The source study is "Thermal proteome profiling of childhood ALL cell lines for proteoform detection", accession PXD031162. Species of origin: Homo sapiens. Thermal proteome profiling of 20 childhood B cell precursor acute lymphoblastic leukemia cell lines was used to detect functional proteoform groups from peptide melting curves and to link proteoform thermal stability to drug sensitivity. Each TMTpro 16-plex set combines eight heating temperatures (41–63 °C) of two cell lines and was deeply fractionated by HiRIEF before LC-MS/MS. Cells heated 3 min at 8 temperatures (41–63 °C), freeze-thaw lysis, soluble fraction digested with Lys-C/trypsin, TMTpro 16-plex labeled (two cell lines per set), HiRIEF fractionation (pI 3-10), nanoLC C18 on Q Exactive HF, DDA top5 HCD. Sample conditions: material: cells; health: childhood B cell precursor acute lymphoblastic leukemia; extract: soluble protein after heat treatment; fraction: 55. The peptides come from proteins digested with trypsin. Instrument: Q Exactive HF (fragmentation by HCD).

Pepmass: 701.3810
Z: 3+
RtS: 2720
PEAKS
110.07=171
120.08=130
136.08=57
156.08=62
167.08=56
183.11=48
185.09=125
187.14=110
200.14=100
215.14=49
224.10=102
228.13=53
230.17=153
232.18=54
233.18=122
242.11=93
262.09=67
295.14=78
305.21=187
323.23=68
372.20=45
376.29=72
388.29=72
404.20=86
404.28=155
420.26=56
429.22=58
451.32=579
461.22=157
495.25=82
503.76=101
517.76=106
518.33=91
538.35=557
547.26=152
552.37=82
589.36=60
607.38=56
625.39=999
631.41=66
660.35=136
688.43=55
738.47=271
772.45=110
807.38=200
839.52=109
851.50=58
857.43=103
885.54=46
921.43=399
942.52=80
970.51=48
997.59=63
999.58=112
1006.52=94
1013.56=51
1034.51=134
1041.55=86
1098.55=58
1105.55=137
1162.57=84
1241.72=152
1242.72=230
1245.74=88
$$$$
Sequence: FRQDLM[+15.9949]NIAGTTLSSK[+304.2071], high
Theoretical neutral mass: 2101.1162 Da; Matched intensity: 63%; Taxon: Homo sapiens; Residues the ladder does not order: F1-D4
Fragment matches: 120.08 is immonium F, 187.14 is internal-TL-CO, 200.14 is internal-NI-CO, 215.14 is internal-TL, 228.13 is internal-NI, 262.09 is internal-M[+15.9949]N, 305.21 is tag ion, 404.20 is b6^2, 420.26 is y5^2, 451.32 is y1, 461.22 is b7^2, 517.76 is b8^2, 538.35 is y2, 547.26 is b4, 607.38 is y3-H2O, 625.39 is y3, 660.35 is b5, 738.47 is y4, 807.38 is b6, 839.52 is y5, 857.43 is b7-CH4SO, 921.43 is b7, 970.51 is b8-CH4SO, 997.59 is y7, 1006.52 is a8, 1034.51 is b8, 1041.55 is b9-CH4SO, 1105.55 is b9, 1162.57 is b10